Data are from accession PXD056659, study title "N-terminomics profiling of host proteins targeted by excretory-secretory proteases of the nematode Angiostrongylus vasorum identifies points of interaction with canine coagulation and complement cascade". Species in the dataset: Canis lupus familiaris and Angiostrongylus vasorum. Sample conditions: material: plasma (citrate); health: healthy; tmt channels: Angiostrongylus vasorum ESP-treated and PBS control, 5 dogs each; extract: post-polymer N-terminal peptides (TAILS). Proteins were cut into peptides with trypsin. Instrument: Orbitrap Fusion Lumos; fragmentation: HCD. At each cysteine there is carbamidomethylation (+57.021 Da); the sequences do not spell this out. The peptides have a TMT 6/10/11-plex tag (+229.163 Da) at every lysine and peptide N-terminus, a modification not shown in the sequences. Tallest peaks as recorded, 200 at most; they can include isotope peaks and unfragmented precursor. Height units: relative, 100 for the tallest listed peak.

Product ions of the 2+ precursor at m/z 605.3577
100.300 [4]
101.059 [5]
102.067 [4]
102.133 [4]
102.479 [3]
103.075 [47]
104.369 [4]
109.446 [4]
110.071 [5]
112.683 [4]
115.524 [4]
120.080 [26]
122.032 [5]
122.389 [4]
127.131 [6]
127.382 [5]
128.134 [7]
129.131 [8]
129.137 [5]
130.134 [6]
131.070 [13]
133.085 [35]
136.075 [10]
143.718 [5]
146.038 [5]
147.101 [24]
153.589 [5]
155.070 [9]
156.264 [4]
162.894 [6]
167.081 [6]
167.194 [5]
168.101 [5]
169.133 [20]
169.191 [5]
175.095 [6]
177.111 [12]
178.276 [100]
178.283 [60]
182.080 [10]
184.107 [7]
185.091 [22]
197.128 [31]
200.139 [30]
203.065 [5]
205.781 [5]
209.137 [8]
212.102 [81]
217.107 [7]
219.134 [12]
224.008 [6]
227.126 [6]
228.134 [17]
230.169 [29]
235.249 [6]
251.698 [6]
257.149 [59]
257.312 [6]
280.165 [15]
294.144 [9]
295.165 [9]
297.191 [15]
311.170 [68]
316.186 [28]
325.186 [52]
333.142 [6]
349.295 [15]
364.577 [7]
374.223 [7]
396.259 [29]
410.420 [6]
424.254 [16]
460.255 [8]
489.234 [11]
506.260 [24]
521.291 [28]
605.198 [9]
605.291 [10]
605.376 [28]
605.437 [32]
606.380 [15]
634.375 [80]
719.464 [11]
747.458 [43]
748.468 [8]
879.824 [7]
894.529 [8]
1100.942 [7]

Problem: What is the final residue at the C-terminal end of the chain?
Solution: L/I, leucine or isoleucine.

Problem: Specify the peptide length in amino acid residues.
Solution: 9 amino acid residues.

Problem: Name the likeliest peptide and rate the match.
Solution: {"SGFLIFPSL": "98%"}

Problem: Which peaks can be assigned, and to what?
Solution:
imm. F	120.080
tag reporter	127.131
tag reporter	128.134
tag reporter	129.131
tag reporter	129.137
tag reporter	130.134
y(2)	219.134
cleaved tag	230.169
y(3)	316.186
b(2)	374.223
b(3)	521.291
a(4)	606.380
b(4)	634.375
a(5)	719.464
b(5)	747.458
b(5) M+1	748.468
b(6)	894.529

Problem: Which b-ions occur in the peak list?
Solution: b2, b3, b4, b5 and b6.

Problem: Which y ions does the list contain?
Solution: y2 and y3.

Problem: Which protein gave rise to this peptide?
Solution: Complement C1q subcomponent subunit A (C1QA, J9P4B4, Canis lupus), residues 256 to 264 (other genes whose proteins hold it: 1).

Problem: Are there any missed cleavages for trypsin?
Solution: It has none.